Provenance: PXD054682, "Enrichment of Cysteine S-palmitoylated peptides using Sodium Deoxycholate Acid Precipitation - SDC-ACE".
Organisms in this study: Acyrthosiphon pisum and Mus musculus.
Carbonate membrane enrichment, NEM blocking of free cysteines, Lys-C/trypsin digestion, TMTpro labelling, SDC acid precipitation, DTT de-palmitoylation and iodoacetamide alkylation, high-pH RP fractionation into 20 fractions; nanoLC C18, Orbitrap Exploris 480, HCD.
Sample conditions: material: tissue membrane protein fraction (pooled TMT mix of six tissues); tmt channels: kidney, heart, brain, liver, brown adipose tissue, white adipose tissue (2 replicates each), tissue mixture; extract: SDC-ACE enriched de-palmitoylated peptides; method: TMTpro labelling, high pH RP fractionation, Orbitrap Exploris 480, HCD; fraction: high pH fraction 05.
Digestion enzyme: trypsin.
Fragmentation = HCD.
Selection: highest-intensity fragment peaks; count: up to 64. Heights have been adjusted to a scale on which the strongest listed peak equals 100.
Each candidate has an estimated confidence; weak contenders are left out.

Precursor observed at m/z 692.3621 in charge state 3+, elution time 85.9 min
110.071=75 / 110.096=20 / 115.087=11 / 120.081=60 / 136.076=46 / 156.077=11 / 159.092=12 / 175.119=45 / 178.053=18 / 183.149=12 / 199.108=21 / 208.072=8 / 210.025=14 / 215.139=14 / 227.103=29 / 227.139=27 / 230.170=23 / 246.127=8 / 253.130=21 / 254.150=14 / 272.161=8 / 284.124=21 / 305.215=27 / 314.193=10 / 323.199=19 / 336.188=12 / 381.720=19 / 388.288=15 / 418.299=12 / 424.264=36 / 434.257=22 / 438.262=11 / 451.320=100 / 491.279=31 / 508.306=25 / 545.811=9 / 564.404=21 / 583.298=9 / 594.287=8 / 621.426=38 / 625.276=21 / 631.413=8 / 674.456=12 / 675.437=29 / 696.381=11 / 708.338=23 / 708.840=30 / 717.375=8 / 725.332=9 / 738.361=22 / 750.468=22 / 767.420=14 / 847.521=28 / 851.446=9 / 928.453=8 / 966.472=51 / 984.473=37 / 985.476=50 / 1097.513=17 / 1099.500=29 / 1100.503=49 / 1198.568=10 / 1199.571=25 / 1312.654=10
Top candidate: AAVMHDILDMMPEGIK[TMTpro]
Confidence: near certain
Other possibilities: nothing close
PTMs: a TMTpro tag on K16; Molecular formula: C84[13C]7H152N20[15N]2O26S3; Calculated mass: 2074.0586 Da; Error: +2.8 ppm; Bond coverage: 10 of 15; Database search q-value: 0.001; Taxon: Mus musculus; Neutral mass: 2074.064 Da; Stretches of unproven order: A1-D6
Explained peaks: immonium H = 110.071 | a2 = 115.087 | int PEG = 284.124 | intact tag = 305.215 | y5 2+ = 424.264 | y1 = 451.320 | y2 = 564.404 | y3 = 621.426 | b6 = 625.276 | b7 = 738.361 | y4 = 750.468 | y5 = 847.521 | b8 = 851.446 | b9 = 966.472 | b10 = 1097.513